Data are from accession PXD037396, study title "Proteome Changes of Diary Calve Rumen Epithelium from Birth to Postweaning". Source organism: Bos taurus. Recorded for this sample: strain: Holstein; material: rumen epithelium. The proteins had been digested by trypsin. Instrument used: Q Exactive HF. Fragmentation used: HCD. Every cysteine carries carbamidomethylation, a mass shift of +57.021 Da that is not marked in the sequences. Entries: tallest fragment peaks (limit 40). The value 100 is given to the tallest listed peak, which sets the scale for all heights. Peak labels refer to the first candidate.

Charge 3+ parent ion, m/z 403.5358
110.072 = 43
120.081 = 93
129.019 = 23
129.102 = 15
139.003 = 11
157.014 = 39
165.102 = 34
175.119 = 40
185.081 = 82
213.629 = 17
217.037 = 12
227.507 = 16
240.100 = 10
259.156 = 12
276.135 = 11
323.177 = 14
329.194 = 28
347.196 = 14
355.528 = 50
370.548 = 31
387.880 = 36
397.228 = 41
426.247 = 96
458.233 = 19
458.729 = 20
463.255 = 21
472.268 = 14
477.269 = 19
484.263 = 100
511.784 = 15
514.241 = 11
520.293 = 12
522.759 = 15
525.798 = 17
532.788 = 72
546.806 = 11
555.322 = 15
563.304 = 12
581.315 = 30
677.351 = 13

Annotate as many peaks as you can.
110.072 is imm H, 120.081 is imm F, 165.102 is y3^2+, 175.119 is y1, 213.629 is y4^2+, 276.135 is b2, 329.194 is y3, 426.247 is y4, 458.729 is y8-NH3^2+, 514.241 is b4-H2O, 522.759 is y9-NH3^2+, 563.304 is y5, 677.351 is y6

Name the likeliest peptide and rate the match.
FQQQNHPPGR
Reliability: firm